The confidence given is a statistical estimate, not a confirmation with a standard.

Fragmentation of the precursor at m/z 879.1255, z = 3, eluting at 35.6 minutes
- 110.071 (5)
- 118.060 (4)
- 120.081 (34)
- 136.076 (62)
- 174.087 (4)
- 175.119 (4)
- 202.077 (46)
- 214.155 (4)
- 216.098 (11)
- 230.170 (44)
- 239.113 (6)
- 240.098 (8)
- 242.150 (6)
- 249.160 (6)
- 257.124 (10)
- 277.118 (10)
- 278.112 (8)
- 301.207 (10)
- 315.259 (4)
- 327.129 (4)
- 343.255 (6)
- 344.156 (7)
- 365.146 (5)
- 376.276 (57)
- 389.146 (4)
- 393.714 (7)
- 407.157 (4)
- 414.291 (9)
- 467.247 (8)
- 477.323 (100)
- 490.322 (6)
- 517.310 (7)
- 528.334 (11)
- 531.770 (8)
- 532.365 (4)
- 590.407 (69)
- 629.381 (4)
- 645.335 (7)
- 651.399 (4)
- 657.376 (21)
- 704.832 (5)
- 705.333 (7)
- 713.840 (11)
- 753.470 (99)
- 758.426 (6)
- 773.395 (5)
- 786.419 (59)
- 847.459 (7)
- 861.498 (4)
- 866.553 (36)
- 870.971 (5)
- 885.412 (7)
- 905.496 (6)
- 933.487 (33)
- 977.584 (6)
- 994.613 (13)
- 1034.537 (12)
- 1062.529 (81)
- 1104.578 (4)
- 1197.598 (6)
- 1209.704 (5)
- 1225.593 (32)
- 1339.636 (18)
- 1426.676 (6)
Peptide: (+229.16)-AINEEFEYNSSQQLYITK(+229.16)
Conf.: 0.85
Alternatives: (+229.16)-AINEEFEYNSSQQLYLTK(+229.16) [0.15]
Mass alone cannot separate the I and L versions.
Mods: a TMT 6/10/11-plex tag on the N-terminus and a TMT 6/10/11-plex tag on K18 | Formula: C113[13C]8H185N25[15N]2O38 | Error: -1.4 ppm | Matched intensity: 82% | Bond coverage: 16 of 17 | Precursor neutral mass: 2634.355 Da | Stretches of unproven order: S11-Q12
Interpreted peaks (first sequence):
120.081  immonium F
136.076  immonium Y
214.155  internal QL-CO
216.098  internal SQ
230.170  intact tag
242.150  internal QL
257.124  internal QQ
277.118  internal EF
278.112  internal YN
301.207  b1
344.156  internal SQQ
365.146  internal YNS
376.276  y1
389.146  internal EYN-H2O
407.157  internal EYN
414.291  b2
477.323  y2
528.334  b3
590.407  y3
629.381  a4
657.376  b4
753.470  y4
758.426  a5
786.419  b5
866.553  y5
905.496  a6
933.487  b6
977.584  y6-NH3
994.613  y6
1034.537  a7
1062.529  b7
1197.598  a8
1209.704  y8
1225.593  b8
1339.636  b9
1426.676  b10

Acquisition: The sample derives from Chryseobacterium sp. P567. Experimental condition: strain: WX1; material: cells; time: 24 h; medium: doxycycline degradation medium. Proteolysis was carried out with trypsin. Tandem mass spectra were obtained on Orbitrap Exploris 480 by means of HCD fragmentation.